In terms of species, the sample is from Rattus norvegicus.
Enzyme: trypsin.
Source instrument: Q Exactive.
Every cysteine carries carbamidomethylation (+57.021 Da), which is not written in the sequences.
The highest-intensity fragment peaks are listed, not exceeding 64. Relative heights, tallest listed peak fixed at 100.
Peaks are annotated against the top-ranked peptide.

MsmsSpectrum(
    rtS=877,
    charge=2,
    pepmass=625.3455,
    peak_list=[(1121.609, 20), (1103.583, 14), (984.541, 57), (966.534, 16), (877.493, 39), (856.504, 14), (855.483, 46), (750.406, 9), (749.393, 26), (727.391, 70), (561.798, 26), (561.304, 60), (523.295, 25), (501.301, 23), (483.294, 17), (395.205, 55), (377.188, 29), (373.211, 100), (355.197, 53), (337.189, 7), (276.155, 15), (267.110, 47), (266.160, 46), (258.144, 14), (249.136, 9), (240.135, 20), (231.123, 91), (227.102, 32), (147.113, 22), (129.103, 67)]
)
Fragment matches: 129.10 -> y1-H2O, 147.11 -> y1, 227.10 -> int. PE, 249.14 -> b2-NH3, 258.14 -> y2-H2O, 266.16 -> b2, 267.11 -> int. HE, 276.16 -> y2, 355.20 -> y3-H2O, 373.21 -> y3, 377.19 -> b3-H2O, 395.21 -> b3, 483.29 -> y4-H2O, 501.30 -> y4, 523.30 -> b4, 561.30 -> y9++, 727.39 -> y6, 749.39 -> b6, 855.48 -> y7, 877.49 -> b7, 966.53 -> y8-H2O, 984.54 -> y8, 1103.58 -> b9, 1121.61 -> y9
Rank 1: KHEKPEKPEK, probability 99%
Modifications: none | Precursor mass error: -4.9 ppm | Explained intensity: 84% | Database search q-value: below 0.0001 | Protein match: Coiled-coil domain-containing protein 80 (Ccdc80, Q6QD51) | Protein positions: 538-547 | Organism: Rattus norvegicus | Stretches of unproven order: P5-E6